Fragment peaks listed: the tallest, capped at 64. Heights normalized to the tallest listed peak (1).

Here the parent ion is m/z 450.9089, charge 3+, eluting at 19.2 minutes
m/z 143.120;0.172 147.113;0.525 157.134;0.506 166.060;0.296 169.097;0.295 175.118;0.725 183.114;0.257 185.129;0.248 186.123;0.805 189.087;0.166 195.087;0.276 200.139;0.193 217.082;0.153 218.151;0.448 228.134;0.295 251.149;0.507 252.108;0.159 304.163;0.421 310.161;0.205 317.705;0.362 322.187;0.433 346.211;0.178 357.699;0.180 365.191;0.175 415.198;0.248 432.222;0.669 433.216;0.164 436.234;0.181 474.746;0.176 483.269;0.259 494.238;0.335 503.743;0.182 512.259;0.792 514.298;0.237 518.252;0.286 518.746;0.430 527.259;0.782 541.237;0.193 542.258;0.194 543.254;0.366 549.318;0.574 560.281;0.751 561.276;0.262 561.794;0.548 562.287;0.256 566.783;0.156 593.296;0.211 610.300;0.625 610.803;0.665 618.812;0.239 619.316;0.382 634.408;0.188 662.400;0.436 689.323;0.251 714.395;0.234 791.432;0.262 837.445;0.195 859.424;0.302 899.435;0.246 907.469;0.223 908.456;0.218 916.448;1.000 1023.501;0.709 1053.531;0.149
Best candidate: IAIHGGLEQQER, very strong, 99%
Mods: none | Precursor mass error: -0.2 ppm | Share of listed intensity explained: 52% | Bond coverage: 11 of 11 | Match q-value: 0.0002 | Order not fixed by the main ion series: none
Interpreted peaks: y1 (175.118) | y2 (304.163) | y3 (432.222) | y4 (560.281) | y5 (689.323) | y7 (859.424) | y8 (916.448) | y9(2+) (527.259) | y11(2+) (619.316) | b2 (185.129) | b6 (549.318) | b7 (662.400) | b8 (791.432) | y3-NH3 (415.198) | y4-H2O (542.258) | y4-NH3 (543.254) | y8-NH3 (899.435) | y9-H2O(2+) (518.252) | y9-NH3(2+) (518.746) | y11-NH3(2+) (610.803) | a2 (157.134) | a7 (634.408) | int. HG (195.087) | int. GGL (228.134) | int. IH (251.149) | int. HGG (252.108) | int. AIH (322.187) | int. IHGG (365.191)

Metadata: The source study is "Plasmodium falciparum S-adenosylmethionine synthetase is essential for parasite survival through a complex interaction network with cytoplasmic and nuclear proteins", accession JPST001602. Biotin labelling (50 µM); streptavidin bead enrichment; SP3 tryptic digestion; nanoLC on HSS-T3 C18 with a 40-min gradient; Orbitrap Exploris 480 positive-mode DDA Top10; label-free quantification in MaxQuant; three technical replicates. The sample: organism: Plasmodium falciparum; strain: NF54; extract: streptavidin pull-down of biotinylated proteins; method: nanoLC-MS/MS Orbitrap Exploris 480 DDA positive mode. The digest was prepared with trypsin. The fragmentation method was HCD.